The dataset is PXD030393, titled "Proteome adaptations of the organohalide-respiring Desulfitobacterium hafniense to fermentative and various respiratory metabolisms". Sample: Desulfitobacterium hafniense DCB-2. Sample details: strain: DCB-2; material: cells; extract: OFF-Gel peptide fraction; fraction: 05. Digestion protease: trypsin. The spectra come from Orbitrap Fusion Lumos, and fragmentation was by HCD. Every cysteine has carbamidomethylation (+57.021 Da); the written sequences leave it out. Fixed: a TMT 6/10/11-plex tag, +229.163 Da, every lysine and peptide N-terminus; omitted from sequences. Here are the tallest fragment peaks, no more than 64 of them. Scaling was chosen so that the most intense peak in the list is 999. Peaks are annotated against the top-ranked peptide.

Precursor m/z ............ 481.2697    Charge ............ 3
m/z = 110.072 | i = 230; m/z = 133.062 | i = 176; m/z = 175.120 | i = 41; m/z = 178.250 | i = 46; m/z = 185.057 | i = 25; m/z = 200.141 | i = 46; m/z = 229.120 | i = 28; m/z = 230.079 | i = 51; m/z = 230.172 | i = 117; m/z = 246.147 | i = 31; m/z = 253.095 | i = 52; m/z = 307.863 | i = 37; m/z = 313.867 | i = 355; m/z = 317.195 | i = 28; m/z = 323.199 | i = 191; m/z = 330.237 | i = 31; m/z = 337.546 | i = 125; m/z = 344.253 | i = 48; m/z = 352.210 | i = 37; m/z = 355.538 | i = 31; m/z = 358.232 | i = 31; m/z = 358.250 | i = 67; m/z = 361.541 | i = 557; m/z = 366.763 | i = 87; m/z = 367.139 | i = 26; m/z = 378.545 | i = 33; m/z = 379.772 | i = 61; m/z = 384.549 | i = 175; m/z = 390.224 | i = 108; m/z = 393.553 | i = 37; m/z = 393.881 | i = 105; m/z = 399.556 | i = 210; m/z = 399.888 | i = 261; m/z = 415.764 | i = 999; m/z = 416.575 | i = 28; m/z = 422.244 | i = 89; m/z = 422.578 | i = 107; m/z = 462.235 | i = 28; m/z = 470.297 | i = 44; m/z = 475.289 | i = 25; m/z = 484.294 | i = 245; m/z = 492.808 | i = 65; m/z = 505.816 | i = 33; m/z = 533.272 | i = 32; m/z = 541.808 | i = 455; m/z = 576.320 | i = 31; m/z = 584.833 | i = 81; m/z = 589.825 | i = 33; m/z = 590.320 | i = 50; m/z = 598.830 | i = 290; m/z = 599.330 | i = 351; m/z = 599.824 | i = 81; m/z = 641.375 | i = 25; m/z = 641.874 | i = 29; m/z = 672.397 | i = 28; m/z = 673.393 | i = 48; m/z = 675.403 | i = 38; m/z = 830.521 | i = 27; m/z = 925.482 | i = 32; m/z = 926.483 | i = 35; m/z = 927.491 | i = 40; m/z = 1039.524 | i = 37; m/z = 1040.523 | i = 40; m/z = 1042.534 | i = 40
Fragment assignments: 415.764 is b3^2+; 541.808 is b5^2+; 599.330 is b6^2+ isotope; 598.830 is b6^2+; 484.294 is b4^2+; 110.072 is imm H; 133.062 is y1; 230.172 is tag ion; 358.250 is b2^2+; 590.320 is b6-NH3^2+; 589.825 is b6-H2O^2+; 358.232 is b1; 246.147 is y2; 330.237 is a1; 229.120 is y2-NH3; 830.521 is b3; 367.139 is internal HDN; 475.289 is b4-H2O^2+
Candidate sequences:
#1 QKDHDNLN: very strong
Modified residues: only the fixed ones | Precursor mass error: +10.1 ppm | Share of listed intensity explained: 46% | Bonds covered: 7 of 7 | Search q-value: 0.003 | Protein match: Peptidoglycan-binding LysM (Dhaf_2242, B8FSR2) | Location: 158-165 | Neutral mass: 1440.787 Da | Specificity: one end was not made by the enzyme